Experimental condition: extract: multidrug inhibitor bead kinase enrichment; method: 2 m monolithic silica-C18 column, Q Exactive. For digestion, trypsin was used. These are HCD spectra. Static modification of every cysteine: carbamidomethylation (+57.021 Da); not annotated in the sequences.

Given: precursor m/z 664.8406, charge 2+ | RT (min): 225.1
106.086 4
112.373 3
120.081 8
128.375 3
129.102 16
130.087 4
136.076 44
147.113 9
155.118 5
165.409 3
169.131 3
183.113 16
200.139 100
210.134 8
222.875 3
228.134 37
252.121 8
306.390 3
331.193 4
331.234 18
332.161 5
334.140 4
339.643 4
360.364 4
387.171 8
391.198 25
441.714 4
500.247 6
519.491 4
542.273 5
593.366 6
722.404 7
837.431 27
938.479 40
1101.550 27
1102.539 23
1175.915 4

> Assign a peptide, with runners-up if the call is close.
NLYTN[Deamidated]EYVAIK
How sure: 99%

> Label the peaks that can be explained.
y(1)-H2O 129.102
y(1)-NH3 130.087
imm. Y 136.076
y(1) 147.113
a(2) 200.139
b(2) 228.134
y(3) 331.234
b(3) 391.198
y(9)-H2O²⁺ 542.273
y(5) 593.366
y(6) 722.404
y(7) 837.431
y(8) 938.479
y(9) 1101.550

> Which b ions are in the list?
b2 and b3.